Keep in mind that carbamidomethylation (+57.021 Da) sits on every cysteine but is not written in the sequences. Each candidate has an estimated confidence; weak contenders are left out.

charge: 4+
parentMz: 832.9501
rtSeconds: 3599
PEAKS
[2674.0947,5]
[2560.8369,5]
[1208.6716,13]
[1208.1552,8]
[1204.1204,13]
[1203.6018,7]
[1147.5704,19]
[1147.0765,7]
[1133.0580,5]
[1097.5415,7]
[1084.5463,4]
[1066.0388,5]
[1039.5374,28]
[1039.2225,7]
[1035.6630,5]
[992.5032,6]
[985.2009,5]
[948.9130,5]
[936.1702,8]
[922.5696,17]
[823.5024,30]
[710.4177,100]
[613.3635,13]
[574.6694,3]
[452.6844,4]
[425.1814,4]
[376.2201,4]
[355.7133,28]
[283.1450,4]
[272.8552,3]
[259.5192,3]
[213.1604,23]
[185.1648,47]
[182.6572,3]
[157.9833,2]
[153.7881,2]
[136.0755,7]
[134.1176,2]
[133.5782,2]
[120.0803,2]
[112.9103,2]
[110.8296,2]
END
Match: VIYFNYLSELHEHLKYDQLVIPPEVLR isolated at M+1 0.90
Elemental formula: C158H239N37O42
Matched intensity: 70%
Bonds covered: 8 of 26
Source protein: Rho GTPase-activating protein 8 (ARHGAP8, P85298)
Protein positions: 167-193
Species: Homo sapiens
Order not shown by the fragments: V1-I2, F4-L7, S8-Q18, P23-R27
What each peak is:
  710.4177 y6
  185.1648 a2
  823.5024 y7
  355.7133 y6²⁺
  213.1604 b2
  1147.5704 b18²⁺ M+1
  922.5696 y8
  613.3635 y5
  1208.1552 y20²⁺
  1203.6018 b19²⁺
  1039.2225 y25³⁺
  1147.0765 b18²⁺
  136.0755 imm. Y
  1035.6630 y9
  376.2201 b3
  425.1814 int(YFN)
  120.0803 imm. F

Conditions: Sample source (organism): Homo sapiens. Peptides were generated by digestion with trypsin. The experiment used HCD for fragmentation.